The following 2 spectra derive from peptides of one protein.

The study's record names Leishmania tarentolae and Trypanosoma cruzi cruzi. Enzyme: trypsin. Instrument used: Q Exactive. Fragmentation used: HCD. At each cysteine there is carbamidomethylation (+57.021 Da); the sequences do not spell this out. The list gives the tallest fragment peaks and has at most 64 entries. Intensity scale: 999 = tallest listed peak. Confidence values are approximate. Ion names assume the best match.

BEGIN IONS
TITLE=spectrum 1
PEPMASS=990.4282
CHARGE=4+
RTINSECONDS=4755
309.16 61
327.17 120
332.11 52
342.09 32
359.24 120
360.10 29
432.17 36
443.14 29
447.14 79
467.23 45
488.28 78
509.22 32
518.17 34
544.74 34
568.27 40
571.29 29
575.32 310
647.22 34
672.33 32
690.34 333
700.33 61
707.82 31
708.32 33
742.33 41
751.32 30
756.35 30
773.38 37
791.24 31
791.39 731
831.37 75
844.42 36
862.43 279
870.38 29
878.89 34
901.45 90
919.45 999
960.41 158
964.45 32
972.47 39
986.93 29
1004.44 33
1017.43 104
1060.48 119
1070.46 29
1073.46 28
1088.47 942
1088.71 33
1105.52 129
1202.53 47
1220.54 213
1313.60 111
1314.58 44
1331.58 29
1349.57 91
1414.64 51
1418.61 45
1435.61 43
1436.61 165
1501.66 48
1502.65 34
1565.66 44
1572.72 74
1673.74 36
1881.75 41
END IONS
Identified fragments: 919.45 = y9 | 1088.47 = b10 | 791.39 = y7 | 690.34 = y6 | 575.32 = y5 | 862.43 = y8 | 1220.54 = y12 | 1436.61 = y14 | 960.41 = b8 | 1105.52 = y11 | 359.24 = y3 | 327.17 = int(PQT) | 1060.48 = a10 | 1017.43 = b9 | 901.45 = y9-H2O | 447.14 = int(SEDD) | 488.28 = y4 | 831.37 = b7 | 1572.72 = b15 | 700.33 = b6 | 309.16 = int(PQT-H2O) | 332.11 = int(SED) | 1414.64 = b13 | 1501.66 = b14 | 1202.53 = y12-H2O | 1418.61 = y14-H2O | 1565.66 = y15 | 742.33 = b14-H2O²⁺ | 972.47 = y10-H2O | 773.38 = y7-H2O | 1673.74 = b16 | 844.42 = y8-H2O | 878.89 = b17-H2O²⁺ | 544.74 = b10²⁺ | 708.32 = b13²⁺+i | 509.22 = b9²⁺ | 672.33 = y6-H2O | 342.09 = int(EDD-H2O) | 707.82 = b13²⁺ | 986.93 = b19-H2O²⁺ | 1070.46 = b10-H2O | 571.29 = b5 | 1331.58 = y13-H2O | 360.10 = int(EDD)
Candidates:
1. VREGEEMEGAPQTSATTSETSGSAESEDDAGATDSEIAR (98%)

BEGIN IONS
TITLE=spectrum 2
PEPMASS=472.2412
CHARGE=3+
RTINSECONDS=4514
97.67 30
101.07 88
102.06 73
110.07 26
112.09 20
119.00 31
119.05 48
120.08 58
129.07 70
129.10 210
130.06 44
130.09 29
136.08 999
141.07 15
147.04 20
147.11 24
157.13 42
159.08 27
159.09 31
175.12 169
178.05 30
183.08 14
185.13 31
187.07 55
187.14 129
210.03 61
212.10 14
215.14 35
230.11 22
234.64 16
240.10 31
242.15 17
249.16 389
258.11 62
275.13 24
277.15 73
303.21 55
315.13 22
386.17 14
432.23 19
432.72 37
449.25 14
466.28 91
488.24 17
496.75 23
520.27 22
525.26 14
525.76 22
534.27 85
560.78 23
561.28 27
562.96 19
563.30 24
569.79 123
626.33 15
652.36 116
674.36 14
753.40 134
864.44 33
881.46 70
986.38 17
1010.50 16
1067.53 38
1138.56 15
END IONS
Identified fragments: 136.08 = immonium Y | 249.16 = a2 | 175.12 = y1 | 753.40 = y5 | 569.79 = y9²⁺ | 652.36 = y4 | 466.28 = y3 | 101.07 = immonium Q | 534.27 = y8²⁺ | 102.06 = immonium E | 277.15 = b2 | 881.46 = y6 | 129.07 = int(AG) | 258.11 = int(EQ) | 187.07 = int(GE) | 303.21 = y2 | 157.13 = int(LA-CO) | 1067.53 = y8 | 432.72 = y6-NH3²⁺ | 864.44 = y6-NH3 | 240.10 = int(EQ-H2O) | 159.09 = immonium W | 185.13 = int(LA) | 561.28 = y9-NH3²⁺ | 159.08 = int(GE-CO) | 496.75 = y7-H2O²⁺ | 560.78 = y9-H2O²⁺ | 315.13 = int(GEQ) | 525.76 = y8-NH3²⁺ | 230.11 = int(QT) | 112.09 = immonium R-NH3 | 432.23 = y6-H2O²⁺ | 242.15 = int(LAG) | 1010.50 = y7 | 1138.56 = y9 | 626.33 = y10²⁺ | 525.26 = y8-H2O²⁺ | 449.25 = y3-NH3 | 386.17 = int(AGEQ) | 212.10 = int(QT-H2O)
Candidates:
1. YLAGEQTWYKR (99%)

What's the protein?
Uncharacterized protein (LtaPh_1513400, A0A640KIL4, Leishmania tarentolae).

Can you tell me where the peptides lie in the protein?
YLAGEQTWYKR (189-199), VREGEEMEGAPQTSATTSETSGSAESEDDAGATDSEIAR (234-272).

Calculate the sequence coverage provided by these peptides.
A total of 50 of 295 residues (17%).